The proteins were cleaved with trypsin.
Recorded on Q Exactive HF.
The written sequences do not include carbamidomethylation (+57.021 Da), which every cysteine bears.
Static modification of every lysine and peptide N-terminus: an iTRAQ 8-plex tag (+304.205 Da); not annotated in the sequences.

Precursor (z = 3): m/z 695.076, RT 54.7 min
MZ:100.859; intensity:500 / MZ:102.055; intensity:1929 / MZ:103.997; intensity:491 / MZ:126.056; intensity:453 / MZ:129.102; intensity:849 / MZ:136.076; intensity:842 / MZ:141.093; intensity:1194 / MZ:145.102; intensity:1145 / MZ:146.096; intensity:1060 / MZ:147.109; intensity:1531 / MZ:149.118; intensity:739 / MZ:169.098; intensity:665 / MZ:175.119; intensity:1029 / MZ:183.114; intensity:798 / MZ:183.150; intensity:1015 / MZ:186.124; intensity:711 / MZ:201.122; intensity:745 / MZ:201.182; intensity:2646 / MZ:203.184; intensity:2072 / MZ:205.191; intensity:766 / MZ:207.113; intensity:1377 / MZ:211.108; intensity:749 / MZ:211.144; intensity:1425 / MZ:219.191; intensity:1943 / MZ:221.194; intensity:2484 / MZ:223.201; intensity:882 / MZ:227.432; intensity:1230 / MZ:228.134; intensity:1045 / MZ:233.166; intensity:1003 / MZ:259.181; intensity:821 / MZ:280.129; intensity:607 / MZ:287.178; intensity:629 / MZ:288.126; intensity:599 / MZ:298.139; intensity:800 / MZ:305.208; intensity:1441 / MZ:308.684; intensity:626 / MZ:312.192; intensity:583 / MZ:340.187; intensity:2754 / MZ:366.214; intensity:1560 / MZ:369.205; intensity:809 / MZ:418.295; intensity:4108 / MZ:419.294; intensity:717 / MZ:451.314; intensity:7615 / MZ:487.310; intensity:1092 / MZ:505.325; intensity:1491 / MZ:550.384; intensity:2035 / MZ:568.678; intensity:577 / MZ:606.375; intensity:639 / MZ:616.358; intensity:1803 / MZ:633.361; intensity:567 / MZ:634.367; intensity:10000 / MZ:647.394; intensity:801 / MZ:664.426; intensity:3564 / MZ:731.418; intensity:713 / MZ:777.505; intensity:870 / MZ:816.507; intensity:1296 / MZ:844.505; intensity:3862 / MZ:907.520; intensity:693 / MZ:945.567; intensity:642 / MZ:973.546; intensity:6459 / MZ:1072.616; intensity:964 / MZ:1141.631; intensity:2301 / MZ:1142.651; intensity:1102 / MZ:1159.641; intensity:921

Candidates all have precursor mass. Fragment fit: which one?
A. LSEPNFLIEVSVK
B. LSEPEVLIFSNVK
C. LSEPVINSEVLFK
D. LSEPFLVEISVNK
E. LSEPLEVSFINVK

E, that is, LSEPLEVSFINVK.

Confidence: 99%
Assigned peaks:
- 102.055: E immonium
- 183.150: internal PL-CO
- 211.144: internal PL
- 228.134: internal IN
- 340.187: internal EPL
- 418.295: b1
- 451.314: y1
- 487.310: b2-H2O
- 505.325: b2
- 550.384: y2
- 606.375: a3
- 616.358: b3-H2O
- 634.367: b3
- 647.394: y3-NH3
- 664.426: y3
- 731.418: b4
- 777.505: y4
- 816.507: a5
- 844.505: b5
- 973.546: b6
- 1072.616: b7
- 1141.631: b8-H2O
- 1159.641: b8